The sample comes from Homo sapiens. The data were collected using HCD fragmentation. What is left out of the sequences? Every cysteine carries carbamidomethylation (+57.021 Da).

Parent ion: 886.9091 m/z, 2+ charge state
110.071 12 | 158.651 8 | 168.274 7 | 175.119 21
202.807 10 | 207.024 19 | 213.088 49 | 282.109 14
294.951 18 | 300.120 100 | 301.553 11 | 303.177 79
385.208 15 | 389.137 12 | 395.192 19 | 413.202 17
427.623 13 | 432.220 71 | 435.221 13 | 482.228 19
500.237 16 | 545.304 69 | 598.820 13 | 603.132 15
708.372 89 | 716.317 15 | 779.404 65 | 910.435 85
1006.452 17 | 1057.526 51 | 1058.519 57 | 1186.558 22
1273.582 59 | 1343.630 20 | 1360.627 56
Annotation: 300.12: b3+, 708.37: y5+, 910.44: y7+, 303.18: y2+, 432.22: y3+, 545.30: y4+, 779.40: y6+, 1273.58: y10+, 1058.52: y8+ isotope, 1360.63: y11+, 1057.53: y8+, 213.09: b2+, 1186.56: y9+, 175.12: y1+, 395.19: b4-H2O+, 482.23: b5-H2O+, 413.20: b4+, 500.24: b5+, 716.32: b7+, 385.21: a4+, 282.11: b3-H2O+
Peptide call: PDSLSSQ[Deamidated]FMAYIEQR (secure, 99%)
Modifications: deamidation on Q7
Precursor mass error: -2.8 ppm
Share of listed intensity explained: 84%
Bonds covered: 13 of 14
Protein's organism: Homo sapiens